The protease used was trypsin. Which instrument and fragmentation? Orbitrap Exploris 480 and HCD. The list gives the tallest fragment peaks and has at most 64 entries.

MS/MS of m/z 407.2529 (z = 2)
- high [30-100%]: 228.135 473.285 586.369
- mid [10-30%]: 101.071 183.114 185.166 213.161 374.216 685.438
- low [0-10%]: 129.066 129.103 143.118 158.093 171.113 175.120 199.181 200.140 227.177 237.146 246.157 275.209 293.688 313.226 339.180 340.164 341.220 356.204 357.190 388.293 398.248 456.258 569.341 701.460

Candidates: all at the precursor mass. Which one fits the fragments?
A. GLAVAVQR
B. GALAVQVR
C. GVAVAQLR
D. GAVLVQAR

Final answer: D, GAVLVQAR. Matched ions (b and y): 5 for A, 3 for B, 4 for C and 11 for D.

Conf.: 0.99
Interpreted peaks: y1 175.120, y2 246.157, y3 374.216, y4 473.285, y4²⁺ 237.146, y5 586.369, y5²⁺ 293.688, y6 685.438, b2 129.066, b3 228.135, b4 341.220, y1-NH3 158.093, y3-H2O 356.204, y3-NH3 357.190, y4-NH3 456.258, y5-NH3 569.341, a2 101.071, a3 200.140, a4 313.226, prec-H2O²⁺ 398.248, internal AV-CO 143.118, internal AV 171.113, internal VL-CO 185.166, internal VL 213.161